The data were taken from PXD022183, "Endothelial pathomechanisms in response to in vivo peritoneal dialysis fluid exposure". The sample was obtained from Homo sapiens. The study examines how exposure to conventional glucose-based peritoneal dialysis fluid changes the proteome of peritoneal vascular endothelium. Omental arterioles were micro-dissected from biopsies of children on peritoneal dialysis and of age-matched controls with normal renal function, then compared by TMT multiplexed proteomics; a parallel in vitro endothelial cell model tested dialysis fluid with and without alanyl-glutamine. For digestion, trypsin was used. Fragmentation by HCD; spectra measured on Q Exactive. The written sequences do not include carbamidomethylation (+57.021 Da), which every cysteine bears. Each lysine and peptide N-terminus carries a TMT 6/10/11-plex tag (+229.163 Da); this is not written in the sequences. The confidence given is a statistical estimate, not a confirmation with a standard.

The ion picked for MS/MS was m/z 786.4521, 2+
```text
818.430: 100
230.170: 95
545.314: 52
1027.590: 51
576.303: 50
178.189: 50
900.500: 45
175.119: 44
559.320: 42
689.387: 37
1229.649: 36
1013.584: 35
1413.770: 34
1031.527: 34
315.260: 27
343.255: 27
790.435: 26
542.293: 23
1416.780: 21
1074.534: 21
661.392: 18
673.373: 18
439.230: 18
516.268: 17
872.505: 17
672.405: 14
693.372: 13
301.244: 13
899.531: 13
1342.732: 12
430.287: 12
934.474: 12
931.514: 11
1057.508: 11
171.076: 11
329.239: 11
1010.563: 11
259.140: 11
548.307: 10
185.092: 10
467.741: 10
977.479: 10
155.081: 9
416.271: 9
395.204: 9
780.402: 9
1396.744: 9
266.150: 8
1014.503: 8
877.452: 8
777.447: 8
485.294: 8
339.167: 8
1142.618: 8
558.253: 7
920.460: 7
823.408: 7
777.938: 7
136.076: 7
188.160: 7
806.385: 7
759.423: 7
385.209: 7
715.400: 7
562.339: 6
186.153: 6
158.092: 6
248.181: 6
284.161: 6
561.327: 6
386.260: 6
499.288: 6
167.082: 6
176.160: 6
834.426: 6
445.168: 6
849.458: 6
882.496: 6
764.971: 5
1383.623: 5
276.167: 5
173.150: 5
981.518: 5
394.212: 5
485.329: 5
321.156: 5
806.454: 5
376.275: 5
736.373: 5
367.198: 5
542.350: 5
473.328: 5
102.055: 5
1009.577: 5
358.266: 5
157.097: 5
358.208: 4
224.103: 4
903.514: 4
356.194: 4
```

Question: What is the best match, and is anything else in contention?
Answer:
#1 ISDQNIIPSVTR, probability 0.99

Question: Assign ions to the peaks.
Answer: 158.092 -> y1-NH3 | 175.119 -> y1 | 230.170 -> intact tag | 259.140 -> y2-NH3 | 266.150 -> internal PSV-H2O | 276.167 -> y2 | 284.161 -> internal PSV | 315.260 -> a1 | 343.255 -> b1 | 356.194 -> internal QNI | 358.208 -> y3-NH3 | 385.209 -> internal PSVT | 430.287 -> b2 | 445.168 -> internal SDQN | 542.293 -> y5-NH3 | 545.314 -> b3 | 559.320 -> y5 | 672.405 -> y6 | 673.373 -> b4 | 777.447 -> p-H2O++ | 777.938 -> p-NH3++ | 872.505 -> a6 | 882.496 -> b6-H2O | 899.531 -> y8 | 900.500 -> b6 | 1009.577 -> y9-H2O | 1010.563 -> y9-NH3 | 1013.584 -> b7 | 1027.590 -> y9 | 1142.618 -> y10 | 1229.649 -> y11

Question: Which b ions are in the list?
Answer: b1, b2, b3, b4, b6 and b7.

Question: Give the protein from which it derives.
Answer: GRB10-interacting GYF protein 2 (GIGYF2, Q6Y7W6), residues 670 to 681.